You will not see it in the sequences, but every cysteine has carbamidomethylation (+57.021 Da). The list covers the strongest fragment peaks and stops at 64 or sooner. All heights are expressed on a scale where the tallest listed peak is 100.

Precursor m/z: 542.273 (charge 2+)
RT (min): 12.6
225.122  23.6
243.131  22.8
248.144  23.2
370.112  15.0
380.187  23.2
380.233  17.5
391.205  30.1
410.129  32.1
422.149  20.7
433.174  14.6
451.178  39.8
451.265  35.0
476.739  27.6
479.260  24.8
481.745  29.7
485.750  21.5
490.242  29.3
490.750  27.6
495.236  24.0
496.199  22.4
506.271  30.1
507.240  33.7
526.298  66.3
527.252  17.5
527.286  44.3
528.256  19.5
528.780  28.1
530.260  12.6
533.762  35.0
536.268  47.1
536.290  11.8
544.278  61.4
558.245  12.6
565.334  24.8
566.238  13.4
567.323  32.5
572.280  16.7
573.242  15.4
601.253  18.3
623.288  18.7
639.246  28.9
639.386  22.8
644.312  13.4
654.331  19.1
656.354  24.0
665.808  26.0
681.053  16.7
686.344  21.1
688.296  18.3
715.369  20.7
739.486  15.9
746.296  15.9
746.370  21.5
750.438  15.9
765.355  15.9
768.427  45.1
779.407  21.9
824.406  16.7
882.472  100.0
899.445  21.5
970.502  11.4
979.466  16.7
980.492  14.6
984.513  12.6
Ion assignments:
- y4, 526.298
- y5, 639.386
- y6, 768.427
- y7, 882.472
- b5, 558.245
- y3-17, 380.233
- y8-17^2+, 476.739
- a5, 530.260
- parent-17^2+, 533.762
Suggested sequence: NSNEIEIHK
How sure: 98%
Intensity explained: 21%
Residues whose order the peaks leave open: N1-S2, E6-K9

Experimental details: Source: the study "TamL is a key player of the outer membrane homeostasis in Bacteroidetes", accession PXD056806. The origin of the sample is Flavobacterium johnsoniae. Sample details: medium: CYE medium. enzyme=trypsin. Spectrometer: timsTOF Pro.